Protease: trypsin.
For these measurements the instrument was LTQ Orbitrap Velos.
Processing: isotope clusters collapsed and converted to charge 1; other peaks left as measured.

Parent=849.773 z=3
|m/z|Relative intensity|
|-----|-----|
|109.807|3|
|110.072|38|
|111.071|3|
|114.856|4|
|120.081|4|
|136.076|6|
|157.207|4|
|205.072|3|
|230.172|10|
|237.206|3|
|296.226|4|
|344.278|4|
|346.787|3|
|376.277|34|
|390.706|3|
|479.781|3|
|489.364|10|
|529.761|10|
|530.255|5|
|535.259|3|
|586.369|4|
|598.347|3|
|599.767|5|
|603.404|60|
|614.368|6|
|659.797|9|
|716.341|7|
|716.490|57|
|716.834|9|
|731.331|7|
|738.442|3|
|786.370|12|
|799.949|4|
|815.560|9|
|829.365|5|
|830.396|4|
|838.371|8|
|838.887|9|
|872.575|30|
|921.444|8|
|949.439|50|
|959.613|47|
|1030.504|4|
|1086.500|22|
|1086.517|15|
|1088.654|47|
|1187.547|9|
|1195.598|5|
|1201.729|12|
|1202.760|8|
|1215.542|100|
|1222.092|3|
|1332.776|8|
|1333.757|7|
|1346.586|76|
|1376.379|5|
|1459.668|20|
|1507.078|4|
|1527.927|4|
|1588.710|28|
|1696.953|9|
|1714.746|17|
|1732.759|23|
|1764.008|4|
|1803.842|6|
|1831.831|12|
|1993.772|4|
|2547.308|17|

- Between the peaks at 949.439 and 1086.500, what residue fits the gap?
  The observed gap, 137.061, agrees with the residue mass of histidine (H), 137.059.

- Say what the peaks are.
  b10	1215.54
b11	1346.59
y3	603.40
y4	716.49
b8	949.44
y7	959.61
y8	1088.65
imm. H	110.07
y1	376.28
y6	872.58
b13	1588.71
b15	1732.76
b9	1086.50
b12	1459.67
parent	2547.31
b15-H2O	1714.75
b19++	1086.52
b7	786.37
y9	1201.73
b16	1831.83
y2	489.36
tag ion	230.17
y5	815.56
a10	1187.55
b14++	838.37
a8	921.44
y10	1332.78
a16	1803.84
imm. Y	136.08
b14-H2O++	829.37
b10-NH3++	599.77
y12++	799.95
y3-NH3	586.37

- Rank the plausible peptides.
  TREGNDLYHEMIESGVINLK[TMT6plex]
Probability: 99%

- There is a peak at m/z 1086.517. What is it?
  It is b19++ at m/z 1086.517: the first 19 residues (TREGNDLYHEMIESGVINL), charge 2+.

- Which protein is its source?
  ATP synthase F(1) complex catalytic subunit beta, mitochondrial (Atp5f1b, P56480), residues 240 to 259.

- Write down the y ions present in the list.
  y1, y2, y3, y4, y5, y6, y7, y8, y9, y10 and y12.